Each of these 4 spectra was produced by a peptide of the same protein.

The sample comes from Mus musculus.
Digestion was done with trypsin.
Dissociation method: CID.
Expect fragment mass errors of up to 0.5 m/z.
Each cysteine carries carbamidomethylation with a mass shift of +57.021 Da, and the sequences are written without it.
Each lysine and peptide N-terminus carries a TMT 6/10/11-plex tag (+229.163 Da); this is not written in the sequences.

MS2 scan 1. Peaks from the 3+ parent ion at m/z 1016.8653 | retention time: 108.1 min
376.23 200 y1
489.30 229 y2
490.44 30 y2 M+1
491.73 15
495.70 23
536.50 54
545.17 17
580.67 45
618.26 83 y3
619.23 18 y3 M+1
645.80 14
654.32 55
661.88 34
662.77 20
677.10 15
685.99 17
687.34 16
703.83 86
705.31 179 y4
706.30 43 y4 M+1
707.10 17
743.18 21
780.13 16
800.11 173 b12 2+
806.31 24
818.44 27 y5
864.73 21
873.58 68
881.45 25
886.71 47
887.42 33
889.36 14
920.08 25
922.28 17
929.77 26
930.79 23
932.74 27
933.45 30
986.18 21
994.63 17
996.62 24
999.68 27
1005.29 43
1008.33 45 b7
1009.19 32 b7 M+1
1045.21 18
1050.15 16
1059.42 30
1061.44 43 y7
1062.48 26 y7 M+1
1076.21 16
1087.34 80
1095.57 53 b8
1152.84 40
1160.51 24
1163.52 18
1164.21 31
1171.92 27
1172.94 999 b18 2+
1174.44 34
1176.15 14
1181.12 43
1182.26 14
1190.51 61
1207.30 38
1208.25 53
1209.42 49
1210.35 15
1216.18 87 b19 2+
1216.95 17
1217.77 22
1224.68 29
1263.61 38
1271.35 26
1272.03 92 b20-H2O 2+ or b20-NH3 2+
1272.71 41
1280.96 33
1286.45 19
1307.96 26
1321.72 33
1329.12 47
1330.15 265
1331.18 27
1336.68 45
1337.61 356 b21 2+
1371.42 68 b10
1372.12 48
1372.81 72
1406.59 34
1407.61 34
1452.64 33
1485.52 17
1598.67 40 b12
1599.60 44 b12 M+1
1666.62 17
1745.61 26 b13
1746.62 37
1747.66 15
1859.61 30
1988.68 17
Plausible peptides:
  SEGYNDLSLYNLFLEENISELK (prob. 0.99)

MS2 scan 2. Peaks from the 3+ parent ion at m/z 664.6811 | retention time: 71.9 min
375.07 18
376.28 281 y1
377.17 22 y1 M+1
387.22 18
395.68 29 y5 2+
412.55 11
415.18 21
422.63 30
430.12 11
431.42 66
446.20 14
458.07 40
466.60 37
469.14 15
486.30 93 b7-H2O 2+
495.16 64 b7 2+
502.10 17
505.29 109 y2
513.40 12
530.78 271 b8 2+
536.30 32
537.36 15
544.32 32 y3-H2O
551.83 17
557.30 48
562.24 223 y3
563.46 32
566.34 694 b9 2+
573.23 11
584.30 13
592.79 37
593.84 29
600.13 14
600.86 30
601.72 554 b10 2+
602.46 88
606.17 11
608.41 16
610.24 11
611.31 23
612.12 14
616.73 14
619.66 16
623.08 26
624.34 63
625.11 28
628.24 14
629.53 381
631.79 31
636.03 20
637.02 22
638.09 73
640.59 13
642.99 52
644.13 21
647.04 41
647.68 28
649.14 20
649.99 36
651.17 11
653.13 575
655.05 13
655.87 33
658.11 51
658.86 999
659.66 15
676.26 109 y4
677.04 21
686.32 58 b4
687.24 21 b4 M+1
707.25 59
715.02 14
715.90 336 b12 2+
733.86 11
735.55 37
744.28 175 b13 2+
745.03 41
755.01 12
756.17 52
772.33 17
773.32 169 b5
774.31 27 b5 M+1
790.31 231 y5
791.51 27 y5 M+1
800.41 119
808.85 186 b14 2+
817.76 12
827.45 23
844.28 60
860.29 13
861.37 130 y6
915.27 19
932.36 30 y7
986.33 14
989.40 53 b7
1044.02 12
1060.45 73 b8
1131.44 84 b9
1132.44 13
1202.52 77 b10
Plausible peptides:
  DLDLSSEAAANNGEK (prob. 0.99)

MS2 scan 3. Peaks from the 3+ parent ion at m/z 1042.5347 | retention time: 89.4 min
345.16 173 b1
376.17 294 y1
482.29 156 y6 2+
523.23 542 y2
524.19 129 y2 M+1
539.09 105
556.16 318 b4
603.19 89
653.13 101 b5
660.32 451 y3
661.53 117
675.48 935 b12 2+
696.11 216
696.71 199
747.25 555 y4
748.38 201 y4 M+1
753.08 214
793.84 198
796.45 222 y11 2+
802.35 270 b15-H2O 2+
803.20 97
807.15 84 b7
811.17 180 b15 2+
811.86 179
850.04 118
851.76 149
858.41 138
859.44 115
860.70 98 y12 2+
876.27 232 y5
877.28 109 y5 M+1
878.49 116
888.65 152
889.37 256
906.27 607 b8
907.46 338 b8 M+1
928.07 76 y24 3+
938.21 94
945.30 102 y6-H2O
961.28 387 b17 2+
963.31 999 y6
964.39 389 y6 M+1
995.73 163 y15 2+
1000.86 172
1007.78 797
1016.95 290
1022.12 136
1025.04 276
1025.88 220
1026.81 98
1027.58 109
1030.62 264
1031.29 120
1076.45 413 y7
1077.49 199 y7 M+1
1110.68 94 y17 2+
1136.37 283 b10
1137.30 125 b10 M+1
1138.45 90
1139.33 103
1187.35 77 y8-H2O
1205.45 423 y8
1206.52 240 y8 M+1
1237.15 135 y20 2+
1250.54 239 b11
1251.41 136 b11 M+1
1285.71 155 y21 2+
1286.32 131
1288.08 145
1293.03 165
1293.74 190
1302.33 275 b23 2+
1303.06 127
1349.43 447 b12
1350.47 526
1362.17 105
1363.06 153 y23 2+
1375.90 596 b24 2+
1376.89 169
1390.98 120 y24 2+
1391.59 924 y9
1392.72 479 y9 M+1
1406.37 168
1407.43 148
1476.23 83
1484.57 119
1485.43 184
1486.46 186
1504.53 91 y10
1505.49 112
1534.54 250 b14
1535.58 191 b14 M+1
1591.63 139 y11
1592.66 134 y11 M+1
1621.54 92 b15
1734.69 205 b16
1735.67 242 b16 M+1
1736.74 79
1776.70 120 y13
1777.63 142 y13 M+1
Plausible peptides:
  DGPGPPGVTENVGQSLWEISESHFK (prob. 0.99)

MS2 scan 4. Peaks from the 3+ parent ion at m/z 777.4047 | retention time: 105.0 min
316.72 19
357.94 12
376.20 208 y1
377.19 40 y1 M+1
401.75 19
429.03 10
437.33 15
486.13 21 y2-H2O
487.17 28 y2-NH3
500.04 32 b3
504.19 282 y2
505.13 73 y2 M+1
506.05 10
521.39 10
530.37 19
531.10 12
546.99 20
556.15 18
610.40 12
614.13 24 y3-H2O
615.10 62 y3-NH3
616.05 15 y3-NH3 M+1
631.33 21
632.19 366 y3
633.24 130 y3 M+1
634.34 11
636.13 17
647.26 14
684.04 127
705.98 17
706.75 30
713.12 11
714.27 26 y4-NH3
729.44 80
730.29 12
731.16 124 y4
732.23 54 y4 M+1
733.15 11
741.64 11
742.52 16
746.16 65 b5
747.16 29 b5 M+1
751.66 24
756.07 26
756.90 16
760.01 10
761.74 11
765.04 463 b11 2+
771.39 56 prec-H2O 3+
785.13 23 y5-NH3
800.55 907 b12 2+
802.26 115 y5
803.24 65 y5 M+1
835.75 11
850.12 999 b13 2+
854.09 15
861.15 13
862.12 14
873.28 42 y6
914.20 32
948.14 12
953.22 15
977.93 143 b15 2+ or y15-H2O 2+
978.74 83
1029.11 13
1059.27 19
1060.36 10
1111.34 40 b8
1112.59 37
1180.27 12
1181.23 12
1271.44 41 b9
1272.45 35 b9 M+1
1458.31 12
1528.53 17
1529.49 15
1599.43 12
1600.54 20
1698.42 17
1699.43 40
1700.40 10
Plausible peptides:
  QAAFVDSYCWAAVQQK (prob. 0.99)

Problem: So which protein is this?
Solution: Pannexin-1 (Panx1, Q9JIP4).

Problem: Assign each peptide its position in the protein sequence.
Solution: QAAFVDSYCWAAVQQK (76-91), DGPGPPGVTENVGQSLWEISESHFK (167-191), SEGYNDLSLYNLFLEENISELK (321-342), DLDLSSEAAANNGEK (401-415).

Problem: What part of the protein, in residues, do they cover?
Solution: 18% of the sequence (78 out of 426 residues).